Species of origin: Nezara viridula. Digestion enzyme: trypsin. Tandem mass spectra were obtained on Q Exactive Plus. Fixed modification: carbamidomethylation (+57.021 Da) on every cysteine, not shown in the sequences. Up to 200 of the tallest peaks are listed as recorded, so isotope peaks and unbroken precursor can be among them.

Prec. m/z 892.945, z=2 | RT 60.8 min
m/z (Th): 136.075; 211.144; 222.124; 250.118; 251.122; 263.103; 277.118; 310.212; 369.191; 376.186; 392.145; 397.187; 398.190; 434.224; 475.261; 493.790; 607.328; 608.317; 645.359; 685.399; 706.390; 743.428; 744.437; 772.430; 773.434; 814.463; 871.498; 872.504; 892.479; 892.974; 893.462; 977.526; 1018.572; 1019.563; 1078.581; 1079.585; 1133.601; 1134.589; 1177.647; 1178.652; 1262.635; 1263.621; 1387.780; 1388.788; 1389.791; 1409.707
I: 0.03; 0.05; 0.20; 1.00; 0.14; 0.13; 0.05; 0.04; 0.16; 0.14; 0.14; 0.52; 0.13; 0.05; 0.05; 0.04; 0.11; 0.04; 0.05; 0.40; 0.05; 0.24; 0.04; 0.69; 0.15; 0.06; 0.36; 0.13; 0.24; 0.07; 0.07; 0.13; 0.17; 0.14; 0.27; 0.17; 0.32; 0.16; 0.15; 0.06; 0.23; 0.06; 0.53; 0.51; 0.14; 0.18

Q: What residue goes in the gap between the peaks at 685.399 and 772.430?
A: The two peaks differ by 87.031; this matches serine (S), residue mass 87.032.

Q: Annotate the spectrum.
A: 475.261 is y(5); 685.399 is y(7) +PI; 772.430 is y(8) +S; 871.498 is y(9) +V; 1018.572 is y(10) +F; 1133.601 is y(11) +D; 1262.635 is y(12) +E; 1409.707 is y(13) +F; 263.103 is b(2) +FD; 376.186 is b(3) +I; 392.145 is internal-FED; 773.434 is y(8) isotope; 872.504 is y(9) isotope

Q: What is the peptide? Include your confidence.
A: FDIFEDFVSPISAAAR - confident